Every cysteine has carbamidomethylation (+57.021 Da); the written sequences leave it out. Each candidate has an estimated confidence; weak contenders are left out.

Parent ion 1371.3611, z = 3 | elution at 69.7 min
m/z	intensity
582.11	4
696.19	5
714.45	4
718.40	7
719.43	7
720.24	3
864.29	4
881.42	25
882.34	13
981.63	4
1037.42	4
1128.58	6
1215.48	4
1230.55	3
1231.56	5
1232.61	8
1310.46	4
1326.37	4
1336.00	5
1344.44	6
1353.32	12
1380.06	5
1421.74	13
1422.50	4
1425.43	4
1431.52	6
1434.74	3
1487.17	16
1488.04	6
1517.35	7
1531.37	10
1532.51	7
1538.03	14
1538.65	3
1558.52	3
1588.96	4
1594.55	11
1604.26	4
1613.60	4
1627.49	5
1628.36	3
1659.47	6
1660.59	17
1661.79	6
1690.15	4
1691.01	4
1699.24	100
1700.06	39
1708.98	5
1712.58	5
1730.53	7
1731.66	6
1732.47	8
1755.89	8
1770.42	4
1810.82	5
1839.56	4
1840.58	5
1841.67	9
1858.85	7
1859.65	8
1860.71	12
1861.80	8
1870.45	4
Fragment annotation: 1699.24 (y30 2+), 1487.17 (y26 2+), 1538.03 (y27 2+), 1421.74 (y25 2+), 1594.55 (y28 2+), 1755.89 (y31 2+), 1870.45 (y33 2+), 714.45 (b7)
Putative IDs:
  NGSITQIPILTMPNDDITHPIPDLTGYITEGQIYVDR via the M+1 peak (confidence 0.40)
  something else (confidence 0.60)

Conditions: Derived from Rattus norvegicus. Sample details: strain: Brown Norway; material: retina. enzyme=trypsin. Source instrument: LTQ Orbitrap Velos. Fragments were measured at unit resolution, so match them within 0.5 m/z.